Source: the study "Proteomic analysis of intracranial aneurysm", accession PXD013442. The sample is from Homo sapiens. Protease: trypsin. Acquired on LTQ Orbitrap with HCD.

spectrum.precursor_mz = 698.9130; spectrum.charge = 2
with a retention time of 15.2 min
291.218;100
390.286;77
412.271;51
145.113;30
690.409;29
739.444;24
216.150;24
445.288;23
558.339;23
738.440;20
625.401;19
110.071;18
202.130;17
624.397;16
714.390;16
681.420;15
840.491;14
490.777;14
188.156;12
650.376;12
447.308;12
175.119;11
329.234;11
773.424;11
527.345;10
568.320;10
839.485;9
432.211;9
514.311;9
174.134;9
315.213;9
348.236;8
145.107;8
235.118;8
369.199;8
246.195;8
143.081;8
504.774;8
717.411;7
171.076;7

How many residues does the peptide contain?
11 amino acid residues.

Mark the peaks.
110.071 [imm. H] | 216.150 [b1] | 235.118 [internal-PH] | 291.218 [y1] | 329.234 [b2] | 390.286 [y2] | 412.271 [b3-H2O] | 527.345 [y3] | 558.339 [b4] | 624.397 [y4] | 681.420 [y5] | 690.409 [p-NH3++] | 738.440 [y6] | 773.424 [b7] | 839.485 [y7]

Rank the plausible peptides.
[+144.1021]-ALTQTGGPHVK[+144.1021] (99%)